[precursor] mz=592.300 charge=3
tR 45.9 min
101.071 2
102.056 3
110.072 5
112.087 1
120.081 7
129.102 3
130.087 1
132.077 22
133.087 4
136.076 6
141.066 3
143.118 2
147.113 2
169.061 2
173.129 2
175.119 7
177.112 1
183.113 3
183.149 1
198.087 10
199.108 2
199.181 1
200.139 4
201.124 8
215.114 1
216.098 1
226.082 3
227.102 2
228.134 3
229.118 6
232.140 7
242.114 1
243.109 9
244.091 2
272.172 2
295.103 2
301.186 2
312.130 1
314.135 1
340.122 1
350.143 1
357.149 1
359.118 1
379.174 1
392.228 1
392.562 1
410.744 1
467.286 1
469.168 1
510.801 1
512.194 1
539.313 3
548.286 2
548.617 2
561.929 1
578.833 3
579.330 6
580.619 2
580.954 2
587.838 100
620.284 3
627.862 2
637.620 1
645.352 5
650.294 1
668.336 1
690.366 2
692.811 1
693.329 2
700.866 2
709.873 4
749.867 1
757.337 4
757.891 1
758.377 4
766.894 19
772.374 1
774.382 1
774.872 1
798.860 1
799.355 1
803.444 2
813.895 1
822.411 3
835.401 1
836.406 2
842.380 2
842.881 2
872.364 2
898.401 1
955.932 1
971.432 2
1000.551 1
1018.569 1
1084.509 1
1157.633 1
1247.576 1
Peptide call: (+57.02)-GQNEDPGSLLTQFRR - 65%
Precursor neutral mass: 1773.878 Da
Peak annotations: 175.119 -> y1+; 410.744 -> y6++; 467.286 -> y7++; 510.801 -> y8++; 539.313 -> y9++; 587.838 -> y10++; 645.352 -> y11++; 709.873 -> y12++; 766.894 -> y13++; 243.109 -> b2+; 357.149 -> b3+; 690.366 -> y5-NH3+; 1157.633 -> y10-NH3+; 578.833 -> y10-H2O++; 579.330 -> y10-NH3++; 700.866 -> y12-H2O++; 757.891 -> y13-H2O++; 758.377 -> y13-NH3++; 822.411 -> y14-NH3++; 226.082 -> b2-NH3+; 340.122 -> b3-NH3+; 469.168 -> b4-NH3+; 215.114 -> a2+; 173.129 -> int SL-CO; 183.113 -> int SL-H2O; 201.124 -> int SL; 216.098 -> int NE-CO; 242.114 -> int PGS; 244.091 -> int NE; 359.118 -> int NED; 101.071 -> imm Q; 102.056 -> imm E; 112.087 -> imm R-NH3; 120.081 -> imm F

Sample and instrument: Organisms in this study: Homo sapiens and Mus musculus. The study profiles the proteome of exosomes and exomeres from cancer cell lines, tissue explants, plasma and other bodily fluids to find pan-exosome markers and cancer-specific exosomal protein biomarkers. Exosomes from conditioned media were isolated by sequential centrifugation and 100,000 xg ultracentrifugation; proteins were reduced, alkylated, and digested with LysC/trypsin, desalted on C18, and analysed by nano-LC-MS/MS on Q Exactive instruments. Experimental condition: strain: 4T1 (breast cancer cell line); material: exosomes from cell culture supernatant; extract: sequential ultracentrifugation, tryptic digest. Proteolysis was carried out with trypsin. The method of fragmentation was HCD.